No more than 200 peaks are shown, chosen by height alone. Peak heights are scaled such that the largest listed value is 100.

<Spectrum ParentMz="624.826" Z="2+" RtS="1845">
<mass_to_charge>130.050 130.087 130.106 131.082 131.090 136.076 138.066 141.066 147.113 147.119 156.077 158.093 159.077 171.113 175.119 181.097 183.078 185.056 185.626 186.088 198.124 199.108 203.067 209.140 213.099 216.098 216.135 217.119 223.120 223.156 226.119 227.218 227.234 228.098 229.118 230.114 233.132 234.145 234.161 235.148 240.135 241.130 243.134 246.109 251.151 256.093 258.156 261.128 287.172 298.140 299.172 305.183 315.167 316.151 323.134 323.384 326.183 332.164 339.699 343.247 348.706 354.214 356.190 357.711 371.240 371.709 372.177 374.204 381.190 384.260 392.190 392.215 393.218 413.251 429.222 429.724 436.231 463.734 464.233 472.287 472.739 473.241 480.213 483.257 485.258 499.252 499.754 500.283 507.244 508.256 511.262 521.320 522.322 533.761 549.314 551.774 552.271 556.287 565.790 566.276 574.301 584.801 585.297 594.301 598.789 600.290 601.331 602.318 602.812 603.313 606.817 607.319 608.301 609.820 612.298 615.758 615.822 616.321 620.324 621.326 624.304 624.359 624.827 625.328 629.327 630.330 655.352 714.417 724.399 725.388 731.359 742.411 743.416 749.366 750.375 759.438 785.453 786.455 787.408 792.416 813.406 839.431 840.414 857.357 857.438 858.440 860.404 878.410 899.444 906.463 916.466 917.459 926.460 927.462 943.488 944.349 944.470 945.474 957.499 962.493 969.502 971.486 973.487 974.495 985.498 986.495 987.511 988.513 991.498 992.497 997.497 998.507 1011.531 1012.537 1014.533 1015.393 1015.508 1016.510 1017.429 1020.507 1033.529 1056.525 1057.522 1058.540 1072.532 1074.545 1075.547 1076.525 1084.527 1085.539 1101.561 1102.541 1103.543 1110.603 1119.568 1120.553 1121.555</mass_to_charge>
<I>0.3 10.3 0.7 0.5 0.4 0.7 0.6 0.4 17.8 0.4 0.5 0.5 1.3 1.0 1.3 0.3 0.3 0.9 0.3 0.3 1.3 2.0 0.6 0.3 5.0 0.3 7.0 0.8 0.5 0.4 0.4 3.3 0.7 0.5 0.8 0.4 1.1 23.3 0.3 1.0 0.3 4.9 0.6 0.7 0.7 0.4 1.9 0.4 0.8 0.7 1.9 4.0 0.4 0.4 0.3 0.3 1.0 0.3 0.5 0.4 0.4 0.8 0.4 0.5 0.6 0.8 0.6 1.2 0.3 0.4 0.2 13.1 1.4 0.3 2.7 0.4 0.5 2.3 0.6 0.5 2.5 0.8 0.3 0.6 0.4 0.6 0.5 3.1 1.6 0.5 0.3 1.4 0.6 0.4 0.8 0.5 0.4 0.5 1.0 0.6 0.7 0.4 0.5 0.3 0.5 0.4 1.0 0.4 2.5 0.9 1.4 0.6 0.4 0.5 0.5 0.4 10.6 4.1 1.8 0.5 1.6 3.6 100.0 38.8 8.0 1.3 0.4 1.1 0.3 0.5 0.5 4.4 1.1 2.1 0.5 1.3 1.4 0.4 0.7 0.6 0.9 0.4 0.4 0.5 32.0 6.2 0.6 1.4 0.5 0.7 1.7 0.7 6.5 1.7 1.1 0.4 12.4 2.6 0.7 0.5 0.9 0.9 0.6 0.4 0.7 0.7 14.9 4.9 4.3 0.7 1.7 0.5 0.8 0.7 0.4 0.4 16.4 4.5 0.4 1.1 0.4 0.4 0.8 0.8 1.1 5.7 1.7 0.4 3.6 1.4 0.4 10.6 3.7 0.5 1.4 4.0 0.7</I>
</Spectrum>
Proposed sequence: TRLEELDSASK
Confidence: firm, 99%
Other possibilities: none in contention
Elemental formula: C51H89N15O21
Calculated monoisotopic mass: 1247.6357 Da
Bonds covered: 10 of 10
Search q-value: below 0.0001
Organism: Danio rerio
Order taken from the database: none
Ions assigned: [(624.83, "parent^2"), (625.33, "parent^2 M+1"), (857.44, "b7"), (234.15, "y2"), (147.11, "y1"), (1015.51, "b9"), (987.51, "a9"), (392.22, "y4"), (944.47, "b8"), (615.82, "parent-H2O^2"), (1102.54, "b10"), (130.09, "y1-NH3"), (629.33, "b5"), (216.14, "y2-H2O"), (926.46, "b8-H2O"), (858.44, "b7 M+1"), (1074.55, "a10"), (241.13, "b2-NH3"), (988.51, "a9 M+1"), (1016.51, "b9 M+1"), (742.41, "b6"), (991.50, "y9"), (616.32, "parent-H2O^2 M+1"), (305.18, "y3"), (1103.54, "b10 M+1"), (1084.53, "b10-H2O"), (500.28, "b4"), (429.22, "b7^2"), (945.47, "b8 M+1"), (472.74, "b8^2"), (463.73, "b8-H2O^2"), (749.37, "y7"), (258.16, "b2"), (620.32, "y6"), (927.46, "b8-H2O M+1"), (997.50, "b9-H2O"), (1075.55, "a10 M+1"), (507.24, "y5"), (393.22, "y4 M+1"), (1085.54, "b10-H2O M+1"), (878.41, "y8"), (630.33, "b5 M+1"), (159.08, "internal-SA"), (374.20, "y4-H2O"), (743.42, "b6 M+1"), (714.42, "a6"), (235.15, "y2 M+1"), (601.33, "a5"), (565.79, "y10-NH3^2"), (185.06, "internal-DS-H2O"), (229.12, "internal-LD"), (287.17, "y3-H2O"), (354.21, "b3-NH3"), (371.71, "b6^2"), (473.24, "b8^2 M+1"), (217.12, "y2-NH3"), (246.11, "internal-SAS"), (992.50, "y9 M+1"), (298.14, "internal-LDS-H2O"), (574.30, "y10^2"), (464.23, "b8-H2O^2 M+1"), (860.40, "y8-H2O"), (499.25, "b9-H2O^2"), (372.18, "internal-LEE"), (483.26, "b4-NH3"), (203.07, "internal-DS"), (371.24, "b3"), (243.13, "internal-LE"), (973.49, "y9-H2O"), (612.30, "b5-NH3"), (731.36, "y7-H2O"), (750.38, "y7 M+1"), (508.26, "b9^2"), (131.08, "internal-SA-CO"), (551.77, "b10^2"), (621.33, "y6 M+1"), (998.51, "b9-H2O M+1"), (725.39, "b6-NH3"), (228.10, "internal-SAS-H2O"), (499.75, "b9-H2O^2 M+1"), (472.29, "a4"), (602.32, "y6-H2O"), (429.72, "b7^2 M+1"), (131.09, "y1-NH3 M+1"), (316.15, "internal-LDS"), (552.27, "b10^2 M+1"), (485.26, "internal-LEEL"), (840.41, "b7-NH3"), (839.43, "b7-H2O"), (974.50, "y9-H2O M+1"), (343.25, "a3"), (315.17, "b5^2"), (141.07, "internal-SA-H2O"), (724.40, "b6-H2O")]

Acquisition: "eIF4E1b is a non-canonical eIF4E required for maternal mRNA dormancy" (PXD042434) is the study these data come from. Taxon: Danio rerio. The protease used was trypsin. Method used for fragmentation: HCD.